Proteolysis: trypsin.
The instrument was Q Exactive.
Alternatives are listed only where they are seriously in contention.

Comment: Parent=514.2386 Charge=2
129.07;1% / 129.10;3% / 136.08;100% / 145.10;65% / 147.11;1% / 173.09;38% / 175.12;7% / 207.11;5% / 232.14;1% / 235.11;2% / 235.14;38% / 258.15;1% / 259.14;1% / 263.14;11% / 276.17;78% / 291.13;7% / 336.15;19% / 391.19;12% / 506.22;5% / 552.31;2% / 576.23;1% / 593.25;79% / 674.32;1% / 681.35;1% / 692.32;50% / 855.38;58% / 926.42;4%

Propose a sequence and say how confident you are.
TAYVSDDTR
Reliability: 0.99
Other candidates: nothing close

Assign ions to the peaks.
  136.08 immonium Y
  145.10 a2
  173.09 b2
  175.12 y1
  207.11 internal AY-CO
  235.11 internal AY
  235.14 internal YV-CO
  259.14 y2-NH3
  263.14 internal YV
  276.17 y2
  336.15 b3
  391.19 y3
  506.22 y4
  576.23 y5-NH3
  593.25 y5
  674.32 y6-H2O
  692.32 y6
  855.38 y7
  926.42 y8

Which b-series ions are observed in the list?
b2 and b3.